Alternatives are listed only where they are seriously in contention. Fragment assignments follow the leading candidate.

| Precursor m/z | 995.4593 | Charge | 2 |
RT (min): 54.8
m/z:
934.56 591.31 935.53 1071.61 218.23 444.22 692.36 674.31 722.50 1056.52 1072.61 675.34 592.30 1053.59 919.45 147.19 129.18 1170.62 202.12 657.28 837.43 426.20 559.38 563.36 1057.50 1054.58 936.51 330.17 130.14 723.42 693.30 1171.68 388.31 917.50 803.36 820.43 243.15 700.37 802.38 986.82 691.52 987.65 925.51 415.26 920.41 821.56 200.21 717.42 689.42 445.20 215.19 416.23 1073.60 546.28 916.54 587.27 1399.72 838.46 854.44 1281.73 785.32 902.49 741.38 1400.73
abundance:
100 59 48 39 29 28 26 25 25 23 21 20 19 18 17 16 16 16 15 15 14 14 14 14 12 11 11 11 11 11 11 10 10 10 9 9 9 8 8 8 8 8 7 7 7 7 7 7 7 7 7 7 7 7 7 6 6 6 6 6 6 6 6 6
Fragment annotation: {"y(1) +K": 147.19, "y(2) +A": 218.23, "y(4) +GI": 388.31, "y(6) +GN": 559.38, "y(7) +Y": 722.50, "y(8) +D": 837.43, "y(9) +P": 934.56, "y(10) +H": 1071.61, "y(11) +V": 1170.62, "y(13) +TQ": 1399.72, "y(13)++": 700.37, "b(2) +C(pyrocam)V": 243.15, "b(3) +S": 330.17, "b(4) +N": 444.22, "b(5) +F": 591.31, "b(6) +T": 692.36, "b(7) +Q": 820.43, "b(8) +V": 919.45, "b(9) +H": 1056.52, "y(1)-H2O": 129.18, "y(2)-H2O": 200.21, "y(9)-H2O": 916.54, "y(9)-NH3": 917.50, "y(10)-H2O": 1053.59, "y(12)-NH3": 1281.73, "y(13)-H2O++": 691.52, "b(4)-H2O": 426.20, "b(6)-H2O": 674.31, "b(7)-H2O": 802.38, "b(7)-NH3": 803.36, "b(8)-NH3": 902.49, "a(2)": 215.19, "a(5)": 563.36, "b(4) iso1": 445.20, "b(5) iso1": 592.30, "b(6) iso1": 693.30, "y(7) iso1": 723.42, "y(8) iso1": 838.46, "b(8) iso1": 920.41, "y(9) iso1": 935.53, "b(9) iso1": 1057.50, "y(10) iso1": 1072.61, "y(11) iso1": 1171.68, "y(13) iso1": 1400.73}
Peptide: C(pyrocam)VSNFTQVHPDYGNGIAK
Estimated confidence: likely
Neutral mass: 1988.904 Da

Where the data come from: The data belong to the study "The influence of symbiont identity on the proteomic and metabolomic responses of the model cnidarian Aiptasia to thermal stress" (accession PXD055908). Biological source: Exaiptasia diaphana. Sample conditions: material: host tissue fraction (symbionts removed). Protease used: trypsin. Fragmentation by HCD; spectra measured on Orbitrap Fusion Lumos. Expect fragment mass errors of up to 0.5 m/z.